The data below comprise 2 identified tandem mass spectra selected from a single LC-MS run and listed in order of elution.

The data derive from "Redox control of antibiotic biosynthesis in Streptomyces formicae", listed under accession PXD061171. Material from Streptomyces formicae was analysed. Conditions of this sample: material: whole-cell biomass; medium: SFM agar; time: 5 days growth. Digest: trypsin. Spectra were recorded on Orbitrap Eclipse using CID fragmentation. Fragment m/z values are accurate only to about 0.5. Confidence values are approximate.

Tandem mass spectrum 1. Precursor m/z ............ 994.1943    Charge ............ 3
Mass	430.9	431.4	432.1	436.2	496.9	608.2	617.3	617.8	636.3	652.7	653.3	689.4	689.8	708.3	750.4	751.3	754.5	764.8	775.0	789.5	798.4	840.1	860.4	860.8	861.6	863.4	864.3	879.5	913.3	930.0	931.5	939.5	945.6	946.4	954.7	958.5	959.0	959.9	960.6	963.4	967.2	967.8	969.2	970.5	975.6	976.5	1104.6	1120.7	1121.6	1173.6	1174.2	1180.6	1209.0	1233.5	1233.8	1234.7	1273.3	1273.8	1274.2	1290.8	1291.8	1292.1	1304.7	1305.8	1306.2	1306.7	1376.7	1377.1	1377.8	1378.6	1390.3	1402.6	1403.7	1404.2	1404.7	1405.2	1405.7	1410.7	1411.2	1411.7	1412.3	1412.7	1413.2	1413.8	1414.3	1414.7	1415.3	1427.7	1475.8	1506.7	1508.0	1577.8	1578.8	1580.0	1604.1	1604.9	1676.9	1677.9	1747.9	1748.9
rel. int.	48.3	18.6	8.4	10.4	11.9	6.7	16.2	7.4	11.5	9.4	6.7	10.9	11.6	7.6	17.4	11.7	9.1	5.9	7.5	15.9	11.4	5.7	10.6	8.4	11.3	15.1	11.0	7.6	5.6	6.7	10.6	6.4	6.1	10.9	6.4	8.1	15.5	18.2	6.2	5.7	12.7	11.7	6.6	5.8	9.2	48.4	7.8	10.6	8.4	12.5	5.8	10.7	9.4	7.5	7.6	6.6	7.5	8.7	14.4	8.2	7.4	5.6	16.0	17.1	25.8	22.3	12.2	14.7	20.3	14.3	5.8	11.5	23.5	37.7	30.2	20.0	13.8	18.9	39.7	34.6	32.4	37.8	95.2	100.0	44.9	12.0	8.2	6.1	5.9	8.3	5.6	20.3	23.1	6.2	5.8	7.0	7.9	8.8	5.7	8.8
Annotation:
860.4	y5
430.9	y5^2+
975.6	y6
1104.6	y7
1290.8	y8
1377.8	y9
689.4	y9^2+
1506.7	y10
1577.8	y11
789.5	y11^2+
1676.9	y12
1747.9	y13
931.5	y14^2+
1173.6	y18^2+
1209.0	y19^2+
1273.3	y20^2+
436.2	b1
636.3	b3
750.4	b4
863.4	b5
1120.7	b7
1233.8	b8
1304.7	b9
1305.8	b18^2+
1404.2	b20^2+
930.0	b14-18^2+
1121.6	b7 iso1
1234.7	b8 iso1
1291.8	y8 iso1
1378.6	y9 iso1
1578.8	y11 iso1
1677.9	y12 iso1
Likeliest peptide: (tmtpro)-MEANLEQLAVAESWEN(deam)GK(tmtpro)PVR, probable
Modifications: a TMTpro tag on the N-terminus, deamidation on N16 and a TMTpro tag on K18
From protein: Aldehyde dehydrogenase (KY5_0560, A0A291Q245)
Precursor neutral mass: 2979.561 Da

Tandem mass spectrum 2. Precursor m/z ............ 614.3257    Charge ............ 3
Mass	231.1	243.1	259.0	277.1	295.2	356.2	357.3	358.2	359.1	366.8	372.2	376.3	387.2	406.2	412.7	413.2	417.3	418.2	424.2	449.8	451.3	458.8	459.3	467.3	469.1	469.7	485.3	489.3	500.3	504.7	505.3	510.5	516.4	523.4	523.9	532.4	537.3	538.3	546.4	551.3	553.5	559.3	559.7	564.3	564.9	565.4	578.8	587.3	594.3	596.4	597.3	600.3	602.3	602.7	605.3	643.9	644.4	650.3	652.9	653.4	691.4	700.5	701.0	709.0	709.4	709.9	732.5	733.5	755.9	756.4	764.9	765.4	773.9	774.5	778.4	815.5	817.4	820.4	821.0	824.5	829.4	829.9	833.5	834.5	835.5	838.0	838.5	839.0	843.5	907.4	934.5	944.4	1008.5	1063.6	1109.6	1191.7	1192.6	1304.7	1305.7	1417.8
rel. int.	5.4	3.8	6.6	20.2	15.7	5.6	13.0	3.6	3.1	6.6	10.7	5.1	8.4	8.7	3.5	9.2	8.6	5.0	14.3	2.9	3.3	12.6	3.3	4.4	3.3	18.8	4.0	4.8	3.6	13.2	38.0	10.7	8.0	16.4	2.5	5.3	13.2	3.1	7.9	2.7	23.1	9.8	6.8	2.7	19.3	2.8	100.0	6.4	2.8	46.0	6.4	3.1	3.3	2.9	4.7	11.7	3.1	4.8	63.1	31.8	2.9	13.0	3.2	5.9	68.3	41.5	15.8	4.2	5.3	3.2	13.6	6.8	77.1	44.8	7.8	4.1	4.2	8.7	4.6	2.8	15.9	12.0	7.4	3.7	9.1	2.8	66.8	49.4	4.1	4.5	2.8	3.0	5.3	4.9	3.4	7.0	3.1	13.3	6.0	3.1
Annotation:
295.2	y2
424.2	y3
537.3	y4
778.4	y6
1008.5	y8
1109.6	y9
376.3	b1
489.3	b2
546.4	b3
732.5	b4
833.5	b5
417.3	b5^2+
934.5	b6
1063.6	b7
532.4	b7^2+
1191.7	b8
596.4	b8^2+
1304.7	b9
652.9	b9^2+
1417.8	b10
709.4	b10^2+
773.9	b11^2+
838.5	b12^2+
277.1	y2-18
406.2	y3-18
458.8	b6-18^2+
523.4	b7-18^2+
643.9	b9-18^2+
700.5	b10-18^2+
764.9	b11-18^2+
829.4	b12-18^2+
538.3	y4 iso1
733.5	b4 iso1
834.5	b5 iso1
1192.6	b8 iso1
1305.7	b9 iso1
Likeliest peptide: (tmtpro)-ALGWTTEQILEEF, probable
Modifications: a TMTpro tag on the N-terminus
From protein: DNA-directed RNA polymerase subunit beta (rpoB, A0A291QE99)
Precursor neutral mass: 1839.955 Da
Cleavage: one end was not made by the enzyme